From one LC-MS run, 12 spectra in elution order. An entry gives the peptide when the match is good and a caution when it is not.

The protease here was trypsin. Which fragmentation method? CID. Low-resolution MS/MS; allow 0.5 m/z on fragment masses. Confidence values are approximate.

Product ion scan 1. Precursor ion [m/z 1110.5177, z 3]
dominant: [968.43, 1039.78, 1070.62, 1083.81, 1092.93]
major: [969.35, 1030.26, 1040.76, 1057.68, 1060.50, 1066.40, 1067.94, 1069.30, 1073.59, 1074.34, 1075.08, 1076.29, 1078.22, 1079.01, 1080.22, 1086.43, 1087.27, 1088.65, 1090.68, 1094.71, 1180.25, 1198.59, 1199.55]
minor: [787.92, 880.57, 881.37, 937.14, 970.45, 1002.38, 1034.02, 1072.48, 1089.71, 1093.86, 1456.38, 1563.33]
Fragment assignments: y(10) at 968.43; y(12) at 1198.59; b(13)²⁺ at 787.92; b(14)²⁺ at 881.37; b(17)²⁺ at 1066.40; b(27)²⁺ at 1563.33; y(10) isotope at 969.35; y(12) isotope at 1199.55
Top hit: LQQIC[+57.0215]RDSEDEEAWIQETEPSAASTHLGK with an M+1 precursor (tentative, 55%)

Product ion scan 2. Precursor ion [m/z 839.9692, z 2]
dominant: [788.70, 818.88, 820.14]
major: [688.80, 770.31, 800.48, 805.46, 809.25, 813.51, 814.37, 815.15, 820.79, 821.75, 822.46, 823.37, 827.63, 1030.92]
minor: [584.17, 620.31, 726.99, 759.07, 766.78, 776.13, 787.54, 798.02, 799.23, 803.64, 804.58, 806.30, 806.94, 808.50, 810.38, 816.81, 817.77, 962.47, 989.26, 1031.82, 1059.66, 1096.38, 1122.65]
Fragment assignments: no assignments
Top hit: no confident match

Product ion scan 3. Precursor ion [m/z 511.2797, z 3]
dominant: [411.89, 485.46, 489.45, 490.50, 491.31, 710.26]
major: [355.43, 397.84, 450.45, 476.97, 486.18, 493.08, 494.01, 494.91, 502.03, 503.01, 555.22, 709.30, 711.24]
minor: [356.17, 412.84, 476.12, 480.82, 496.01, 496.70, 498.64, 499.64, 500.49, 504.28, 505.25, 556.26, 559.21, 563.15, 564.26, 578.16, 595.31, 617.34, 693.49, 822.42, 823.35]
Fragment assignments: y(4) at 563.15; y(5) at 710.26; y(8)²⁺ at 489.45; b(4) at 555.22; b(6) at 709.30; b(6)²⁺ at 355.43; b(7) at 822.42; b(7)²⁺ at 411.89; b(8)²⁺ at 485.46; b(11)²⁺ at 693.49; p-H2O³⁺ at 505.25; b(4) isotope at 556.26; y(5) isotope at 711.24
Top hit: [+57.0215]-IRVEPGLFEWTK (doubtful, 30%); or IRVE[+57.0215]PGLFEWTK (doubtful, 5%)

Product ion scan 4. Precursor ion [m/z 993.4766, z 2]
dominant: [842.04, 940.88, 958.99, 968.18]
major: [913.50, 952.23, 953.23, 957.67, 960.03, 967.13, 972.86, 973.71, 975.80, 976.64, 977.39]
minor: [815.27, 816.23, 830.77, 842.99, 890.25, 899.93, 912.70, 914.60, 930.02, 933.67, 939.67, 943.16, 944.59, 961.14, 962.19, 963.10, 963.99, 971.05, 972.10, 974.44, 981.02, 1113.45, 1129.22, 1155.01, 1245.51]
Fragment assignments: no assignments
Top hit: none found

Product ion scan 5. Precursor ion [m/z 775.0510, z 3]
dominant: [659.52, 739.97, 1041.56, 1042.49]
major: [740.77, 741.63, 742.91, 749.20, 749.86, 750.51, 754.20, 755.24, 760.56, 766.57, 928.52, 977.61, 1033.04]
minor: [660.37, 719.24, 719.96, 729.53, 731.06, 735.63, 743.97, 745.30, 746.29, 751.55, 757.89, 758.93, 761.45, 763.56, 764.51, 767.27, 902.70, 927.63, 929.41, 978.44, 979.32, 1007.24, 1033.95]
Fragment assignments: y(13)²⁺ at 749.20; y(17)²⁺ at 977.61; y(18)²⁺ at 1041.56; b(12)²⁺ at 659.52
Top hit: LQQVEDLSTMATLGNSFFH[+57.0215]K (doubtful, 20%); or LQQVEDLSTM[+57.0215]ATLGNSFFHK (doubtful, 10%)

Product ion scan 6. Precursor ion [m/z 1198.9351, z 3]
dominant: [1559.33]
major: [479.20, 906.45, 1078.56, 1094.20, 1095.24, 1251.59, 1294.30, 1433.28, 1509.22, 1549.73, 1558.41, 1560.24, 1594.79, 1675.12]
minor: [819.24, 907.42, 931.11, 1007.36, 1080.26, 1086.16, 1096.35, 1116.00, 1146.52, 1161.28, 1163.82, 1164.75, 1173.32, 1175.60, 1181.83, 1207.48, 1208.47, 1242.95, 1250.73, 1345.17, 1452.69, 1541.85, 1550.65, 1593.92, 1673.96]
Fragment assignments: y(4) at 479.20; y(7) at 819.24; y(8) at 906.45; y(9) at 1007.36; y(11) at 1207.48; b(21)²⁺ at 1078.56; b(24)²⁺ at 1250.73; b(25)²⁺ at 1294.30; b(28)²⁺ at 1452.69; b(29)²⁺ at 1509.22; b(30)²⁺ at 1558.41; b(31)²⁺ at 1593.92; b(32)²⁺ at 1673.96; y(8) isotope at 907.42
Top hit: SVAQRTEDSGLQTQVIAAATQC[+57.0215]ALSTSQLVAC[+57.0215]TK with an M+1 precursor (fairly confident, 85%)

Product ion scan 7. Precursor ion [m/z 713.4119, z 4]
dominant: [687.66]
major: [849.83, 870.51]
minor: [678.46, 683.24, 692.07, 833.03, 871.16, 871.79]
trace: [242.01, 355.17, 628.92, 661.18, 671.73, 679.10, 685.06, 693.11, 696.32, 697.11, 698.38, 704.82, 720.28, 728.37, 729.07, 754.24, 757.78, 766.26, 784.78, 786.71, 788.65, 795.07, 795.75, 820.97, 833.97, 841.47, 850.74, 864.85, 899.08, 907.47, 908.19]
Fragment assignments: y(23)³⁺ at 870.51; b(12)²⁺ at 698.38
Top hit: LQILSLRDN[+0.9840]DLISLPKEIGELTQLK (tentative, 55%); or LQILSLR[+0.9840]DNDLISLPKEIGELTQLK (doubtful, 15%); or LQILSLRDNDLISLPKEIGELTQLK with an M+1 precursor (doubtful, 10%)

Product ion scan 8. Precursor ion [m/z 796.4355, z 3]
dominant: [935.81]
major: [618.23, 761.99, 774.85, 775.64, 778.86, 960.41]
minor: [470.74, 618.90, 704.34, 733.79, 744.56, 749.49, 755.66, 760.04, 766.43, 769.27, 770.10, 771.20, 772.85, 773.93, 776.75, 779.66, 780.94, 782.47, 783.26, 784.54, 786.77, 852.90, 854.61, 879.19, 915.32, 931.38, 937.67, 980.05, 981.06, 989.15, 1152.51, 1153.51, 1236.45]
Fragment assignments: no assignments
Top hit: unknown

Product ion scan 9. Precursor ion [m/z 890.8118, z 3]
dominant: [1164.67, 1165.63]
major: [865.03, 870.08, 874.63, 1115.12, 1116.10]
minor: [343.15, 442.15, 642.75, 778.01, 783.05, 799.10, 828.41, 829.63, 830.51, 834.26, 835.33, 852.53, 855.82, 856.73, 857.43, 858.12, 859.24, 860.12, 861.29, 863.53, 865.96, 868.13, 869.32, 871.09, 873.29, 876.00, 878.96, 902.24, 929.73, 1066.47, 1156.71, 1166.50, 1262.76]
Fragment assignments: y(3) at 343.15; y(4) at 442.15; b(11)²⁺ at 642.75; b(15)²⁺ at 873.29; b(16)²⁺ at 929.73; b(20)²⁺ at 1115.12; b(21)²⁺ at 1164.67; b(23)²⁺ at 1262.76; b(7)-H2O at 852.53
Top hit: [+57.0215]-SRDIEVLEGMPLFAELSGNLVPVK (doubtful, 30%)

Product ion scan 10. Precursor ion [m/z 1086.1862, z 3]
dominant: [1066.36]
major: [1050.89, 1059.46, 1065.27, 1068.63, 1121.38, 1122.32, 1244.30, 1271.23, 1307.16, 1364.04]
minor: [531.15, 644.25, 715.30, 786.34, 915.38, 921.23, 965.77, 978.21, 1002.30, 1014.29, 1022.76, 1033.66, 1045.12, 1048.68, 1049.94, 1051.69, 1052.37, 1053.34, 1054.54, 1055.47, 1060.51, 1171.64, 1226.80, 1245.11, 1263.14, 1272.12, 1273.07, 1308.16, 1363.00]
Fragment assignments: y(4) at 531.15; y(5) at 644.25; y(6) at 715.30; y(8) at 915.38; b(10) at 1052.37; b(21)²⁺ at 1121.38; b(24)²⁺ at 1271.23; b(26)²⁺ at 1363.00; y(10)-NH3 at 1068.63; y(7) or b(8)-H2O at 786.34; y(22)²⁺ or b(23)-H2O²⁺ at 1226.80
Top hit: C[+57.0215]PSGPGTFTFQTSQGNDIFQAVEAAIQQQK with an M+1 precursor (fairly confident, 85%)

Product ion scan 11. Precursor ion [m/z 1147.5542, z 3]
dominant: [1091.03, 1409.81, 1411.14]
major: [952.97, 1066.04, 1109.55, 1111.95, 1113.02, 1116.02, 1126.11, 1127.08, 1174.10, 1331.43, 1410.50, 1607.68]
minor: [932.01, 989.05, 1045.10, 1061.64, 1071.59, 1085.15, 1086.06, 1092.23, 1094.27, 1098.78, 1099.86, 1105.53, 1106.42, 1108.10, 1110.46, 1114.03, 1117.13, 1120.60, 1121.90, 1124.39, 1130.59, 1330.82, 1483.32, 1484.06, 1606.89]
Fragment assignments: y(17)²⁺ at 989.05; y(20)²⁺ at 1174.10; y(23)²⁺ at 1331.43; y(25)²⁺ at 1410.50; y(26)²⁺ at 1484.06; y(28)²⁺ at 1607.68; y(19)²⁺ or b(19)²⁺ at 1109.55
Top hit: INSC[+57.0215]FSANTVEQIIENLRQDGSPFAIEQ[+0.9840]MK (doubtful, 25%); or INSC[+57.0215]FSANTVEQIIEN[+0.9840]LRQDGSPFAIEQMK (doubtful, 20%); or INSC[+57.0215]FSANTVEQ[+0.9840]IIENLRQDGSPFAIEQMK (doubtful, 15%); or INSC[+57.0215]FSANTVEQIIENLRQ[+0.9840]DGSPFAIEQMK (doubtful, 10%)

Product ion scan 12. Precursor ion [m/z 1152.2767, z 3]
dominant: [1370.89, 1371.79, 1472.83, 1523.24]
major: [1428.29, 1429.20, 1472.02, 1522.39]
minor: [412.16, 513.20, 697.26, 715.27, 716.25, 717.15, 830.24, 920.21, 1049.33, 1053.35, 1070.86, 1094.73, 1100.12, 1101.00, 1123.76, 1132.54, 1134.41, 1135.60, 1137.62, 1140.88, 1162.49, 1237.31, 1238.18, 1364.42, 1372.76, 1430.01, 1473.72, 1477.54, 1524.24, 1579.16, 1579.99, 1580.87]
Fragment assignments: y(10) at 1132.54; y(21)²⁺ at 1137.62; y(23)²⁺ at 1237.31; y(26)²⁺ at 1370.89; y(27)²⁺ at 1428.29; y(28)²⁺ at 1472.02; y(29)²⁺ at 1522.39; y(30)²⁺ at 1579.16; y(30)³⁺ at 1053.35; b(5) at 412.16; b(6) at 513.20; b(8) at 715.27; b(24)²⁺ at 1162.49; b(8)-H2O at 697.26; b(8) isotope at 716.25
Top hit: GVAALTSDPAVQAIVLDTASDVLDKASSLIE[+57.0215]EAK (doubtful, 10%); or GVAALTSDPAVQAIVLDTASDVLDKASSLIEE[+57.0215]AK (doubtful, 10%); or GVAALTSDPAVQAIVLDTASDVLDK[+57.0215]ASSLIEEAK (doubtful, 5%)